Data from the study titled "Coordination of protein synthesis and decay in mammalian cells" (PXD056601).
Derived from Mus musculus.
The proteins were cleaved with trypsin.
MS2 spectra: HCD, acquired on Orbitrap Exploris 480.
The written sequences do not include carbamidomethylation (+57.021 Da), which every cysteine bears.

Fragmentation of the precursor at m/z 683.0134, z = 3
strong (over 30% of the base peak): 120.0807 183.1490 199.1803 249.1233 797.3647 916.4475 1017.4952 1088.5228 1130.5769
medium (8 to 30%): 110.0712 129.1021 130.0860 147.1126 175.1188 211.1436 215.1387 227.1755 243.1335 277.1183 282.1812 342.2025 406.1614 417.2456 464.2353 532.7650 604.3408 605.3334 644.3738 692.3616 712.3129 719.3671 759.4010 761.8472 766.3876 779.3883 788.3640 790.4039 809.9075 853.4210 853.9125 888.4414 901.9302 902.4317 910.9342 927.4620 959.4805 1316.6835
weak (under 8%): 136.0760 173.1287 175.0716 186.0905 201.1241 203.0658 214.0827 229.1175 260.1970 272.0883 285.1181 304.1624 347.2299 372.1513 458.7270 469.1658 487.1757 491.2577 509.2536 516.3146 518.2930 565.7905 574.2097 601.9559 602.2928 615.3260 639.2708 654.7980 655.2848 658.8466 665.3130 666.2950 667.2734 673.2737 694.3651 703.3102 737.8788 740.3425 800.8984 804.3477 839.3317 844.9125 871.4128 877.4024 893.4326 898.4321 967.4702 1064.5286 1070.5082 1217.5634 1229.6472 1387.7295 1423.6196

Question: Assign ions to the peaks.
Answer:
110.0712 imm(H)
129.1021 y1-18
130.0860 y1-17
147.1126 y1
199.1803 a2
227.1755 b2
260.1970 y2
342.2025 b3
347.2299 y3
458.7270 y9^2
509.2536 y10^2
518.2930 y5
565.7905 y11^2
605.3334 y6
615.3260 y12^2
658.8466 y13^2
692.3616 y7
694.3651 y14^2
737.8788 y15^2
766.3876 y16^2
779.3883 y8
800.8984 y17-18^2
809.9075 y17^2
844.9125 y18-17^2
853.4210 y18^2
898.4321 y9-18
901.9302 y19-18^2
902.4317 y19-17^2
910.9342 y19^2
916.4475 y9
967.4702 y20^2
1017.4952 y10
1130.5769 y11
1229.6472 y12
1316.6835 y13
1387.7295 y14

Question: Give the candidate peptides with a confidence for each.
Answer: LIDSSGSASVLTHSSSGNSLK (confidence 99%)
Probable co-eluting peptide: FEEAEDQVLER (2+), giving y1 175.1188, b2 277.1183, y2 304.1624, b3 406.1614, y3 417.2456, y4 516.3146, y5 644.3738, y6 759.4010, y7 888.4414, y8 959.4805, y9 1088.5228, y10 1217.5634